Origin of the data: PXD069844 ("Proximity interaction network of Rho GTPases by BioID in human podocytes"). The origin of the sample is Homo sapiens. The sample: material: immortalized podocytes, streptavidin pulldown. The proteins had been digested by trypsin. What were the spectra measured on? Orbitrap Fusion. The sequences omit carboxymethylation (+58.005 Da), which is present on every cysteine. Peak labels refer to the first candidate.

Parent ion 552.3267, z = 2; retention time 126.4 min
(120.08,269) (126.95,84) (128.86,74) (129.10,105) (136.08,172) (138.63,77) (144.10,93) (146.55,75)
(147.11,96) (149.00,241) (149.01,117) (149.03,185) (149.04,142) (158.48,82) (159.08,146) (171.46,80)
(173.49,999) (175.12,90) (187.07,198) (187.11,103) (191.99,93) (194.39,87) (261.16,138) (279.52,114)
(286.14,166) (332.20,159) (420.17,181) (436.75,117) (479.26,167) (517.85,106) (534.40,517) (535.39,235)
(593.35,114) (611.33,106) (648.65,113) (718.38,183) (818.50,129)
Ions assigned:
  120.08 Imm-F
  129.10 y1-H2O
  147.11 y1
  159.08 a2
  187.07 b2
  261.16 y2
  286.14 b3
  332.20 y3
  479.26 y4
  818.50 y7
Peptide: DAVLLLFANK
Conf.: 99%
Other possibilities: none
Calculated monoisotopic mass: 1102.6386 Da; Error: +0.2 ppm; Matched intensity: 26%; Neutral mass: 1102.639 Da; Residues whose order the peaks leave open: D1-A2